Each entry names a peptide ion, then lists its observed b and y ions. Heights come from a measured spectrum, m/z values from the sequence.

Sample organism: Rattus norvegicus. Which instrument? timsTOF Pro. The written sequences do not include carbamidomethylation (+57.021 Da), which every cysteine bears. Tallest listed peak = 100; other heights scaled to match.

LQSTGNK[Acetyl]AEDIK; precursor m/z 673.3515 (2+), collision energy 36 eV
260.197: 55 (y2)
375.224: 37 (y3)
430.230: 33 (b4)
504.266: 36 (y4)
575.304: 43 (y5)
601.294: 31 (b6)
745.409: 41 (y6)
842.437: 27 (b8)
859.452: 31 (y7)
916.473: 37 (y8)
971.479: 45 (b9)
1017.521: 13 (y9)
1086.506: 22 (b10)
1104.553: 100 (y10)

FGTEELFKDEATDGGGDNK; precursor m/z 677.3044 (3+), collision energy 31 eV
435.187: 32 (b4)
490.226: 37 (y5)
534.256: 21 (b9²⁺)
547.247: 100 (y6)
564.230: 27 (b5)
603.765: 55 (y12²⁺)
634.296: 52 (b11²⁺)
662.274: 35 (y7)
677.299: 76 (y13²⁺)
677.314: 67 (b6)
733.842: 41 (y14²⁺)
742.333: 41 (b13²⁺)
763.322: 37 (y8)
798.363: 38 (y15²⁺)
824.383: 34 (b7)
862.884: 41 (y16²⁺)
885.379: 20 (b17²⁺)
913.408: 26 (y17²⁺)
941.919: 25 (y18²⁺)
942.400: 39 (b18²⁺)
963.401: 5 (y10)
1353.592: 10 (y13)

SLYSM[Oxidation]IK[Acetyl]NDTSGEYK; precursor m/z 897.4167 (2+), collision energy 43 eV
310.176: 65 (y2)
364.187: 65 (b3)
439.219: 97 (y3)
451.219: 77 (b4)
496.240: 98 (y4)
583.272: 97 (y5)
598.254: 53 (b5)
684.320: 80 (y6)
711.338: 100 (b6)
799.347: 52 (y7)
881.444: 58 (b7)
913.390: 94 (y8)
995.487: 49 (b8)
1083.495: 60 (y9)
1110.514: 43 (b9)
1196.579: 45 (y10)
1430.647: 26 (y12)

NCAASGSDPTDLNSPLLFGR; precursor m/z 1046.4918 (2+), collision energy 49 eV
275.081: 74 (b2)
346.118: 91 (b3)
379.209: 84 (y3)
417.155: 100 (b4)
492.293: 24 (y4)
504.187: 64 (b5)
561.209: 56 (b6)
648.241: 68 (b7)
702.430: 13 (y6)
763.268: 69 (b8)
789.462: 21 (y7)
903.505: 57 (y8)
961.368: 66 (b10)
1016.589: 47 (y9)
1303.522: 25 (b13)
1329.716: 40 (y12)
1390.554: 13 (b14)
1531.775: 29 (y14)
1588.797: 68 (y15)
1675.829: 41 (y16)

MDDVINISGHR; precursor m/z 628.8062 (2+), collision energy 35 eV
247.075: 11 (b2)
362.102: 91 (b3)
369.199: 15 (y3)
456.231: 45 (y4)
461.170: 53 (b4)
569.315: 45 (y5)
574.254: 14 (b5)
683.358: 100 (y6)
688.297: 13 (b6)
796.442: 91 (y7)
801.381: 9 (b7)
895.511: 2 (y8)
1010.538: 15 (y9)
1082.494: 4 (b10)
1125.565: 10 (y10)

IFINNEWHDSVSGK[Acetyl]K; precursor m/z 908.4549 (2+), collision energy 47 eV
261.160: 34 (b2)
317.218: 21 (y2)
374.240: 25 (y3)
374.244: 28 (b3)
461.272: 100 (y4)
488.287: 23 (b4)
560.340: 19 (y5)
602.330: 22 (b5)
647.372: 79 (y6)
731.372: 54 (b6)
762.399: 41 (y7)
899.458: 43 (y8)
917.452: 16 (b7)
1054.510: 8 (b8)
1085.537: 46 (y9)
1169.537: 4 (b9)
1214.580: 24 (y10)
1256.569: 11 (b10)
1328.623: 9 (y11)
1355.638: 23 (b11)
1442.666: 15 (y12)
1442.670: 18 (b12)
1555.750: 17 (y13)
1669.797: 4 (b14)

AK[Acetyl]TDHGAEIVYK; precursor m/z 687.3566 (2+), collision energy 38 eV
242.150: 8 (b2)
310.176: 97 (y2)
343.198: 39 (b3)
409.245: 93 (y3)
458.225: 54 (b4)
522.329: 9 (y4)
595.283: 50 (b5)
651.371: 46 (y5)
652.305: 37 (b6)
722.408: 16 (y6)
723.342: 21 (b7)
779.430: 50 (y7)
852.385: 100 (b8)
916.489: 75 (y8)
965.469: 61 (b9)
1031.516: 72 (y9)
1064.537: 72 (b10)
1132.563: 63 (y10)
1227.600: 81 (b11)

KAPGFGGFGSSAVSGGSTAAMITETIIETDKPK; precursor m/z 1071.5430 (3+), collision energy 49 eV
582.296: 86 (b13²⁺)
588.335: 71 (y5)
637.846: 75 (y11²⁺)
717.378: 9 (y6)
762.393: 36 (b8)
795.426: 46 (y14²⁺)
830.462: 57 (y7)
847.910: 100 (b20²⁺)
1044.594: 29 (y9)
1064.516: 40 (b12)
1163.584: 45 (b13)
1173.636: 8 (y10)
1250.616: 62 (b14)
1274.684: 39 (y11)
1458.718: 44 (y30²⁺)

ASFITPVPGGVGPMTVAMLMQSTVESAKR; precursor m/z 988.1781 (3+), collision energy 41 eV
306.145: 38 (b3)
419.229: 39 (b4)
503.270: 50 (y9²⁺)
520.277: 100 (b5)
689.394: 42 (y6)
716.398: 97 (b7)
790.442: 43 (y7)
927.493: 31 (b10)
1026.562: 25 (b11)
1124.068: 53 (y22²⁺)
1136.573: 59 (y10)
1222.129: 47 (y24²⁺)

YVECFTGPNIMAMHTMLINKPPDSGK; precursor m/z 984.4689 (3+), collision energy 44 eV
263.139: 100 (b2)
291.166: 8 (y3)
392.182: 45 (b3)
552.212: 44 (b4)
600.299: 67 (y6)
600.326: 40 (y11²⁺)
650.850: 45 (y12²⁺)
699.281: 26 (b5)
800.328: 40 (b6)
820.418: 70 (y15²⁺)
826.357: 51 (b14²⁺)
857.350: 34 (b7)
885.939: 73 (y16²⁺)
998.943: 54 (b17²⁺)
1048.028: 80 (y19²⁺)
1068.605: 23 (y10)
1076.539: 68 (y20²⁺)
1127.063: 60 (y21²⁺)
1176.554: 16 (b20²⁺)
1181.530: 33 (b10)
1200.597: 46 (y22²⁺)
1280.613: 48 (y23²⁺)
1345.134: 81 (y24²⁺)
1568.792: 50 (y14)